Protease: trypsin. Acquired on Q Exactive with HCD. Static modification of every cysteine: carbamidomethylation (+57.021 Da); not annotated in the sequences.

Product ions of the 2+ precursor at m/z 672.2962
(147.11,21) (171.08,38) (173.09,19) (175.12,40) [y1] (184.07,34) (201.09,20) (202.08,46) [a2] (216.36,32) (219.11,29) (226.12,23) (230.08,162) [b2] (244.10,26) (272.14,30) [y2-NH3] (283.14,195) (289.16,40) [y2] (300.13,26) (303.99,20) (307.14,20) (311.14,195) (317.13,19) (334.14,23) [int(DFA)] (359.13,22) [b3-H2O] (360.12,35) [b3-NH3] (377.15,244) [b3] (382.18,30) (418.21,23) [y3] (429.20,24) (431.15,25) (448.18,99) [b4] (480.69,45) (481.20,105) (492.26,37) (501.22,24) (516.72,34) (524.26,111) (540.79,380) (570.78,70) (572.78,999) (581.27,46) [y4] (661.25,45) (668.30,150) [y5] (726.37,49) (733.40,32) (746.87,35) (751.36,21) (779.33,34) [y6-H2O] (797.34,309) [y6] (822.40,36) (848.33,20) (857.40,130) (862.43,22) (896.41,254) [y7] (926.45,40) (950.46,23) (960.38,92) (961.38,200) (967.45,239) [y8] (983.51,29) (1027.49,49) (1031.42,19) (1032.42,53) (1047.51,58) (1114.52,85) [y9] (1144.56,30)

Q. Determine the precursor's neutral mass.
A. Take the m/z, subtract 1.00728, multiply what remains by 2, and you get 1342.578 Da.

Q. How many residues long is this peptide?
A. 11 amino acid residues.

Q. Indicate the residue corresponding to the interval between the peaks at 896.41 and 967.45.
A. With a residue mass of 71.04, alanine (A) matches the gap of 71.04.

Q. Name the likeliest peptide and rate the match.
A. NDFAVESYENR
Estimated probability: 99%
Runners-up: none
Another precursor seems to contribute: AEPPQAMNALM(ox)R (2+), giving b2 201.09, y6 751.36, y7 822.40, y8 950.46, y9 1047.51, y10 1144.56